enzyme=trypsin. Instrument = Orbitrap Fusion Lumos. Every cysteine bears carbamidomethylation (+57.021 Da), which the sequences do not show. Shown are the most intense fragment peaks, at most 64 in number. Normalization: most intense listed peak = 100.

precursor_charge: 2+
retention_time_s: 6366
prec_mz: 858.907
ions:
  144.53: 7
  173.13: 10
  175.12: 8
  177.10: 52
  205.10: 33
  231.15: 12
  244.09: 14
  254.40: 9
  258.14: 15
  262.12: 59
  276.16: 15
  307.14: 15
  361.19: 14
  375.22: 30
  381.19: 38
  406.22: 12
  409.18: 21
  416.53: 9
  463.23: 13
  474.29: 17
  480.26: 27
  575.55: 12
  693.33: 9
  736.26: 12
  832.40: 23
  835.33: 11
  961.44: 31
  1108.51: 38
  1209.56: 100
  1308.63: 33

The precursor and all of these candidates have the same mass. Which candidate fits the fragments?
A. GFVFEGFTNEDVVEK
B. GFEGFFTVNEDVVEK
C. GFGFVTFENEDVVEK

C, peptide GFGFVTFENEDVVEK. How many b and y ions does each candidate match? 5 for A, 5 for B and 11 for C.

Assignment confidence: very high, 99%
Explained peaks: 177.10 (a(2)), 205.10 (b(2)), 244.09 (internal-EN), 258.14 (y(2)-H2O), 262.12 (b(3)), 276.16 (y(2)), 375.22 (y(3)), 381.19 (a(4)), 409.18 (b(4)), 474.29 (y(4)), 832.40 (y(7)), 961.44 (y(8)), 1108.51 (y(9)), 1209.56 (y(10)), 1308.63 (y(11))